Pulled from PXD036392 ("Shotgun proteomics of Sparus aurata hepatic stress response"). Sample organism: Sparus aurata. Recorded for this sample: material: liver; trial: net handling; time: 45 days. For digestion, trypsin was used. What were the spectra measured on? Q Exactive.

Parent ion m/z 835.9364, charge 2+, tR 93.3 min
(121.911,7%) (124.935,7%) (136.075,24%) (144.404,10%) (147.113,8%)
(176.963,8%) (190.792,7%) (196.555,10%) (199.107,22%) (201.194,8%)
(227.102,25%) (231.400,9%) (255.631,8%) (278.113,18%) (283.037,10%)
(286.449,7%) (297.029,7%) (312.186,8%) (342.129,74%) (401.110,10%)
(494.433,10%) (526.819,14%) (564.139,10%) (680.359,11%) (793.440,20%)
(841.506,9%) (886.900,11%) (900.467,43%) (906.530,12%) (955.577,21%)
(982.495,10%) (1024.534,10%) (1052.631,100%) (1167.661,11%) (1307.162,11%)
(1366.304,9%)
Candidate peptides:
#1 YNPEDPPGSEVILIK [probable]
Calculated mass: 1669.8563 Da
Matched intensity: 47%
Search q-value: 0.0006
From protein: Paraoxonase (LOC115567495, A0A671TVX3)
Observed mass: 1669.858 Da
Peak assignments:
mz,ion
147.113,y1
955.577,y9
1052.631,y10
526.819,y10^2
1167.661,y11
278.113,b2
841.506,y8-NH3
342.129,internal PED
136.075,imm Y